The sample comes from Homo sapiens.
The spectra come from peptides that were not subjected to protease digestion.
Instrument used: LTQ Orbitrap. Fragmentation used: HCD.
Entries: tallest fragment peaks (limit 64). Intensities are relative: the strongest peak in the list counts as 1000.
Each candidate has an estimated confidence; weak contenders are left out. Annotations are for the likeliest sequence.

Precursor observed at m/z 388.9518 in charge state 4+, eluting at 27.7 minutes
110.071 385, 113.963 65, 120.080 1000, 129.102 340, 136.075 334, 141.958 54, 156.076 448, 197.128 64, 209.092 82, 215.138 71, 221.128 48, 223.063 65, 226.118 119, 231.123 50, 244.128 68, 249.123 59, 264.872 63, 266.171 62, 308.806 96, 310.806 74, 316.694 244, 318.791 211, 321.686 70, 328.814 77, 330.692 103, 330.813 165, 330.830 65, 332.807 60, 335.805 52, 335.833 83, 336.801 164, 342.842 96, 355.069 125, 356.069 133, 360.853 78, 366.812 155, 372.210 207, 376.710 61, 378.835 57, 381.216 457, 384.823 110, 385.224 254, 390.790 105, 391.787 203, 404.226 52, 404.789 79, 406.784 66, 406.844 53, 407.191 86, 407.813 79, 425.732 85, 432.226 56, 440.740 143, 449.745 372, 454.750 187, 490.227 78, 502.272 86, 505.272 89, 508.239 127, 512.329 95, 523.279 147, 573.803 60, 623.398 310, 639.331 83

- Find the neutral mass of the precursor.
  1551.778 Da, i.e. (m/z − 1.00728) × 4.

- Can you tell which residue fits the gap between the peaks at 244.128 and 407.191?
  Between the peaks lies a gap of 163.063, matching tyrosine (Y), for which the residue mass is 163.063.

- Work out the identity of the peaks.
  y1 at 156.076 | y6++ at 385.224 | y7++ at 449.745 | y8++ at 523.279 | y9++ at 573.803 | b2 at 244.128 | b3 at 407.191 | b4 at 508.239 | y5-NH3 at 639.331 | y6-NH3++ at 376.710 | y7-H2O++ at 440.740 | b2-H2O at 226.118 | b4-H2O at 490.227 | internal-TF-CO at 221.128 | internal-TF at 249.123 | H immonium at 110.071 | F immonium at 120.080 | Y immonium at 136.075

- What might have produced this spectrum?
  DKYTFELSRRTH, 99%

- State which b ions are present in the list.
  b2, b3 and b4.

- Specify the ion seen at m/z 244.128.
  The peak at m/z 244.128 is assigned to b2, which represents the first 2 residues (DK), charge 1+.